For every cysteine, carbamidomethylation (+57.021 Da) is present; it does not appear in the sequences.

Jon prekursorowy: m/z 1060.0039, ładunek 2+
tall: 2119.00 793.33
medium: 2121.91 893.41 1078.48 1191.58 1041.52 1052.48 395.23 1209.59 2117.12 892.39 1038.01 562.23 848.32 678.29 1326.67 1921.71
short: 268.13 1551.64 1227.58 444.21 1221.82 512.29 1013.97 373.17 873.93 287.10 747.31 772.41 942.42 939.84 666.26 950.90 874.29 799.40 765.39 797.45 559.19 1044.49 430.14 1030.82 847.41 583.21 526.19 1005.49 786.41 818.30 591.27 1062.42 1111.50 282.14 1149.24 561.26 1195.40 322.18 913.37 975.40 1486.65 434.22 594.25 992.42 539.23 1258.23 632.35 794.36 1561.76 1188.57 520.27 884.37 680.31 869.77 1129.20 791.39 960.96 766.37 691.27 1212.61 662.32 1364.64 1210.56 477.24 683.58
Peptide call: LEADEVAAQ[Deamidated]LERCDKENK
Conf.: 30%
Measured neutral mass: 2117.993 Da
Identified fragments:
mz,ion
373.17,y3-NH3
799.40,b8
1041.52,b10
1078.48,y8
1191.58,y9
1326.67,b12
1561.76,y13
2119.00,prec

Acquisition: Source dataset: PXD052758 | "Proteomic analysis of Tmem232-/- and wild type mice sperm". Sample source (organism): Mus musculus. Sample details: material: sperm from caudal epididymis; time: 8 weeks old; multiplexed genotypes: Tmem232 knockout and wild type. The sample was digested using trypsin. Measurements were performed with timsTOF Pro as the instrument. The peak lists were processed by MaxQuant, which moves fragments of known charge to their 1+ m/z.